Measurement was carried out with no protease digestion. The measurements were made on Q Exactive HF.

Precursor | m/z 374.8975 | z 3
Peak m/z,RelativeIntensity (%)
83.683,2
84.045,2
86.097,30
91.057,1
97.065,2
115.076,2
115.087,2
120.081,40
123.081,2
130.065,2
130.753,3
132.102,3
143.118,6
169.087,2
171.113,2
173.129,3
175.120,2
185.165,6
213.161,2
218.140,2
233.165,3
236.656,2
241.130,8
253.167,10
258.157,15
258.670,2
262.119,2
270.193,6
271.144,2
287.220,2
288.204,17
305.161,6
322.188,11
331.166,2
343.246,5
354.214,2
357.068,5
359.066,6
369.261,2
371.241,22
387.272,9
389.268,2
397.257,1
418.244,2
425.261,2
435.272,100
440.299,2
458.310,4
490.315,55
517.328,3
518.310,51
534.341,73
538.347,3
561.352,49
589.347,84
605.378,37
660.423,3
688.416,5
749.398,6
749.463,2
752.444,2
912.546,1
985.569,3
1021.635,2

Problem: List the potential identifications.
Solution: TRLFAVLRF, probability 99%

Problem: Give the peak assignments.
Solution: 322.19 [y2], 435.27 [y3], 218.14 [y3^2], 534.34 [y4], 605.38 [y5], 752.44 [y6], 1021.64 [y8], 258.16 [b2], 371.24 [b3], 518.31 [b4], 589.35 [b5], 688.42 [b6], 305.16 [y2-17], 418.24 [y3-17], 241.13 [b2-17], 354.21 [b3-17], 343.25 [a3], 490.32 [a4], 561.35 [a5], 660.42 [a6], 143.12 [AV-28 internal], 171.11 [AV internal], 185.17 [VL-28 internal], 213.16 [VL internal], 270.19 [RL internal], 369.26 [VLR internal], 440.30 [AVLR internal], 86.10 [imm L/I], 120.08 [imm F]